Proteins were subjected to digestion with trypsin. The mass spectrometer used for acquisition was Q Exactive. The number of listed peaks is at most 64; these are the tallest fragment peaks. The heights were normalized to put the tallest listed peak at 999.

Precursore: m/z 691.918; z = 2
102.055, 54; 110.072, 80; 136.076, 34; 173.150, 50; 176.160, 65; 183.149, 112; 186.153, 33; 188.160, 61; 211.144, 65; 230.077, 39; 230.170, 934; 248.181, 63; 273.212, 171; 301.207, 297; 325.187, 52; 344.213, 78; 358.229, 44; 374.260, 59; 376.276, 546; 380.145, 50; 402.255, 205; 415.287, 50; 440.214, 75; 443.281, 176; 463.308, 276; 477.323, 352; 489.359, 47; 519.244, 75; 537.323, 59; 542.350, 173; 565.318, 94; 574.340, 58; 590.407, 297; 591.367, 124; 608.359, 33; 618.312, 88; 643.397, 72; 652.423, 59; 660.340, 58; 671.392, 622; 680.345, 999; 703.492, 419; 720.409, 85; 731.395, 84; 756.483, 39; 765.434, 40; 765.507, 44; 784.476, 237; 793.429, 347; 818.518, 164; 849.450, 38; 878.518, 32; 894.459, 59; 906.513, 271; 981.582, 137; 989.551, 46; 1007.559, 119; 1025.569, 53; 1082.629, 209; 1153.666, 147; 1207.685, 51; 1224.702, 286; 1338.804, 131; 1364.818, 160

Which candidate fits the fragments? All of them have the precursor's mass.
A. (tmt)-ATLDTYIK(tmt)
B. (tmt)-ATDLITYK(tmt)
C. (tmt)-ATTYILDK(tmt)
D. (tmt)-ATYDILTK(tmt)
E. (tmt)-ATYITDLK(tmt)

Selected: D, (tmt)-ATYDILTK(tmt). Matched fragment ions of the b and y series: 9 for A, 6 for B, 6 for C, 14 for D and 10 for E.

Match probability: 0.99
Marked peaks: imm(Y) = 136.076 | tag ion = 230.170 | a1 = 273.212 | b1 = 301.207 | a2 = 374.260 | y1 = 376.276 | internal TYD = 380.145 | b2 = 402.255 | y2 = 477.323 | a3 = 537.323 | b3 = 565.318 | y3 = 590.407 | b4 = 680.345 | y4 = 703.492 | a5 = 765.434 | b5 = 793.429 | y5 = 818.518 | a6 = 878.518 | b6 = 906.513 | y6 = 981.582 | b7-H2O = 989.551 | b7 = 1007.559 | y7 = 1082.629